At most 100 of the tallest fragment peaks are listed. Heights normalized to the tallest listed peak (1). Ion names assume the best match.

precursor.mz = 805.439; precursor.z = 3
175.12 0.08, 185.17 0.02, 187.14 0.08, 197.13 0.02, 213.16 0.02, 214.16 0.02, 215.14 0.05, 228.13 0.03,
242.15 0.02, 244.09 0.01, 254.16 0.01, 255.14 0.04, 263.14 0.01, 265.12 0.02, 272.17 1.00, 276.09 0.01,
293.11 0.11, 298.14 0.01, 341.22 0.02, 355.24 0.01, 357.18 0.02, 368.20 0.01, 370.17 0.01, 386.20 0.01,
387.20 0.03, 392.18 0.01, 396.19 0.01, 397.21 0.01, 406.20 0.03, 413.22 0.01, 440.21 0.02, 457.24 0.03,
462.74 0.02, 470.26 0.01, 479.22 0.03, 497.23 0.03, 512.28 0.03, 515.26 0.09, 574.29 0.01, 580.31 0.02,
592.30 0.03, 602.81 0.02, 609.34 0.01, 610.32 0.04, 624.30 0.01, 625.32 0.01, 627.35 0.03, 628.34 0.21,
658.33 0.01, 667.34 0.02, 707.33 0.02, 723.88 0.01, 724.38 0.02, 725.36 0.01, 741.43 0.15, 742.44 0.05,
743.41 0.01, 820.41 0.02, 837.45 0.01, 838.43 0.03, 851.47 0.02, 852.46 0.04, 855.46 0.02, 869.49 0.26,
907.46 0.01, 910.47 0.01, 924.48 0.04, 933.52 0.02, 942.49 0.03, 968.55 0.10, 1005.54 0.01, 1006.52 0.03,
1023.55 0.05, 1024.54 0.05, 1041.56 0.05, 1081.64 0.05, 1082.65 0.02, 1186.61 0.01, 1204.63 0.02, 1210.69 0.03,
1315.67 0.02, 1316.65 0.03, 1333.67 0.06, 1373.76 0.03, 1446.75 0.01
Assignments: 175.12 (y1) | 185.17 (internal LV-CO) | 187.14 (a2) | 197.13 (b2-H2O) | 213.16 (internal LV) | 214.16 (internal QL-CO) | 215.14 (b2) | 228.13 (internal VQ) | 242.15 (internal QL) | 244.09 (internal QD) | 254.16 (y2-H2O) | 255.14 (y2-NH3) | 263.14 (internal VY) | 265.12 (internal YE-CO) | 272.17 (y2) | 293.11 (internal YE) | 341.22 (internal LVQ) | 355.24 (internal QLI) | 357.18 (internal IQD) | 368.20 (b4-H2O) | 370.17 (y3-NH3) | 386.20 (b4) | 387.20 (y3) | 392.18 (internal VYE) | 406.20 (internal YEL) | 440.21 (b5-NH3) | 457.24 (b5) | 470.26 (internal ELVQ) | 479.22 (internal SVYE) | 497.23 (b6-NH3) | 515.26 (y4) | 609.34 (b7-H2O) | 610.32 (b7-NH3) | 627.35 (b7) | 628.34 (y5) | 741.43 (y6) | 837.45 (b9-H2O) | 838.43 (b9-NH3) | 851.47 (y7-H2O) | 852.46 (y7-NH3) | 855.46 (b9) | 869.49 (y7) | 924.48 (b10-H2O) | 942.49 (b10) | 968.55 (y8) | 1023.55 (b11-H2O) | 1024.54 (b11-NH3) | 1041.56 (b11) | 1081.64 (y9) | 1186.61 (b12-H2O) | 1204.63 (b12) | 1210.69 (y10) | 1315.67 (b13-H2O) | 1333.67 (b13) | 1373.76 (y11) | 1446.75 (b14)
Candidates, best first:
1. TLGNAGIDLSVYELVQLIQDPR - 50%
2. TLGNAGIDLSVYELVQIIQDPR - 50%
These differ only by I and L, which have the same mass.
Measured neutral mass: 2413.295 Da

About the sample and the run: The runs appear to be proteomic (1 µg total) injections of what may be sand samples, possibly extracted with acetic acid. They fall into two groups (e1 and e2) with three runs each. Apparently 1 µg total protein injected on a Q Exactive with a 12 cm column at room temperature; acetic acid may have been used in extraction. Digestion of the proteins employed trypsin. Tandem mass spectra were obtained by HCD.